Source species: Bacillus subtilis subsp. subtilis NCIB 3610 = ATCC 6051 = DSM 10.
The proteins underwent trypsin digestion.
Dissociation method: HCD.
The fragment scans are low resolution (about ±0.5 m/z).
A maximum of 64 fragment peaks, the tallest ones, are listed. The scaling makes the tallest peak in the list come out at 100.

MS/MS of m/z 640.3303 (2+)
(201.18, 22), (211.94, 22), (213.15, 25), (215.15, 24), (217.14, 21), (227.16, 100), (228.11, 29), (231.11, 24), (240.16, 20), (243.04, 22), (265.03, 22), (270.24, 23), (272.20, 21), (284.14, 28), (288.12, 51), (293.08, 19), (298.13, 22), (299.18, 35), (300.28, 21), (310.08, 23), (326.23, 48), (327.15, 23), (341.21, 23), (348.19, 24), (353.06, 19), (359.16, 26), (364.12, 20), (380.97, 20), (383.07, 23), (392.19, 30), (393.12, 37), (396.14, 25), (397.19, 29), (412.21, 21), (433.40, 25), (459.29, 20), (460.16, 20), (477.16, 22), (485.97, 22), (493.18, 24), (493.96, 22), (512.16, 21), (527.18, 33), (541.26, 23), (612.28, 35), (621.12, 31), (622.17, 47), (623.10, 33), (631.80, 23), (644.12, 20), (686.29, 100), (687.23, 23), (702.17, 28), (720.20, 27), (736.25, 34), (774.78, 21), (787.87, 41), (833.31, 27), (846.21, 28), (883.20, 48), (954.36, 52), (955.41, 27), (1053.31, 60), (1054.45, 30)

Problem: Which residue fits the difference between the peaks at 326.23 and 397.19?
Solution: Delta = 70.96; match: alanine (A) (residue mass 71.04).

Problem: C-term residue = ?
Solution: Lysine (K)

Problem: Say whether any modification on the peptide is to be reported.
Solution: No, nothing to report.

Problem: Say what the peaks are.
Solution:
- y3 +NSK, 348.19
- y4 +E, 477.16
- y6 +GS, 621.12
- y7 +D, 736.25
- y8 +F, 883.20
- y9 +A, 954.36
- y10 +V, 1053.31
- y10++, 527.18
- b2 +II, 227.16
- b3 +V, 326.23
- b4 +A, 397.19
- y2-NH3, 217.14
- y4-NH3, 460.16
- a3, 298.13
- y9 isotope, 955.41
- y10 isotope, 1054.45

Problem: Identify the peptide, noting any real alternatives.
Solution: IIVAFDGSENSK (confidence 99%)

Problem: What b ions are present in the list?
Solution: b2, b3 and b4.